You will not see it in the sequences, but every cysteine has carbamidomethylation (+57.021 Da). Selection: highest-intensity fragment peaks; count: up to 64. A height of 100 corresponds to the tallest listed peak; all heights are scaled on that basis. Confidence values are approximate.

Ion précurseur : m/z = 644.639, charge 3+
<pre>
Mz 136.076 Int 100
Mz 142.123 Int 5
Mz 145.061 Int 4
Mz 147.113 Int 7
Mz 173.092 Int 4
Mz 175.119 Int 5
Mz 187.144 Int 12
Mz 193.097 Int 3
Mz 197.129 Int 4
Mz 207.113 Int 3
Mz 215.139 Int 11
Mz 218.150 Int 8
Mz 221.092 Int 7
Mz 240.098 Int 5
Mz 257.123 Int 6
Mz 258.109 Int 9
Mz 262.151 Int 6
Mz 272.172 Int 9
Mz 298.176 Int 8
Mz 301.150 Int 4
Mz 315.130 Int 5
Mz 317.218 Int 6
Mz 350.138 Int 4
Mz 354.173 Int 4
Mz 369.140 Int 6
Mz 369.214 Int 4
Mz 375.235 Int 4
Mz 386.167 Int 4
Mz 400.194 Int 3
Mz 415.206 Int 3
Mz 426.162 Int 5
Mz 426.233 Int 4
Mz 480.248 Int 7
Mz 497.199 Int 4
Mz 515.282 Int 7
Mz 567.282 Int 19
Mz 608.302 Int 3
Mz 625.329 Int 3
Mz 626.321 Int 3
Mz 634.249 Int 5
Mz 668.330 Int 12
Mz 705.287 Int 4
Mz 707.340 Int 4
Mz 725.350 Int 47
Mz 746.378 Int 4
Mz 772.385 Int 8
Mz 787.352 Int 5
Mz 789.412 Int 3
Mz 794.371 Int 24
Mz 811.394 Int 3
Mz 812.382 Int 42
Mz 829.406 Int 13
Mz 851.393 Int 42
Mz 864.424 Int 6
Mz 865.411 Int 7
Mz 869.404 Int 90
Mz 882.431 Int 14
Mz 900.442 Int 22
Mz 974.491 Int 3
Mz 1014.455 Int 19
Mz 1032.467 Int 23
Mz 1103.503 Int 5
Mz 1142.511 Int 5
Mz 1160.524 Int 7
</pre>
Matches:
1) LTTAQQEGAYGSGTSM[Dioxidation]VAK	90%
PTMs: dioxidation on M16; Formula: C79H130N22O32S; Theoretical neutral mass: 1930.8942 Da; Bonds covered: 14 of 18; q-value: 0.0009; Species: Candidatus Nitrosocaldus; Observed mass: 1930.895 Da; Residues whose order the peaks leave open: L1-T2, T3-Q5, Q6-E7
Peaks accounted for:
  147.113 y1 +K
  218.150 y2 +A
  317.218 y3 +V
  480.248 y4 +M[Dioxidation]
  567.282 y5 +S
  668.330 y6 +T
  725.350 y7 +G
  812.382 y8 +S
  869.404 y9 +G
  1032.467 y10 +Y
  1103.503 y11 +A
  1160.524 y12 +G
  215.139 b2 +LT
  515.282 b5 +TAQ
  772.385 b7 +QE
  829.406 b8 +G
  900.442 b9 +A
  707.340 y7-H2O
  354.173 y7-H2O++
  794.371 y8-H2O
  851.393 y9-H2O
  1014.455 y10-H2O
  1142.511 y12-H2O
  197.129 b2-H2O
  298.176 b3-H2O
  369.214 b4-H2O
  625.329 b6-H2O
  811.394 b8-H2O
  882.431 b9-H2O
  187.144 a2
  145.061 int. GS
  173.092 int. TA
  193.097 int. YG-CO
  221.092 int. YG
  240.098 int. QE-H2O
  257.123 int. QQ
  258.109 int. QE
  301.150 int. TAQ
  315.130 int. QEG
  350.138 int. SM[Dioxidation]V
  386.167 int. QQE
  136.076 imm(Y)

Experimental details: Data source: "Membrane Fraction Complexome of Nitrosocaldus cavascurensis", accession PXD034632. Biological source: Candidatus Nitrosocaldus cavascurensis. Experimental condition: material: cell membrane fraction; medium: freshwater medium with 1 mM ammonium chloride and 1 mM pyruvate; setting: bioreactor batch culture at 68 °C, pH 7.0; extract: n-dodecyl-beta-D-maltoside solubilized membrane proteins, blue-native PAGE gel bands. The proteins were cleaved with trypsin. Run on Q Exactive HF. Multiply charged fragments may be listed at their singly charged m/z, since the data were charge-deconvoluted.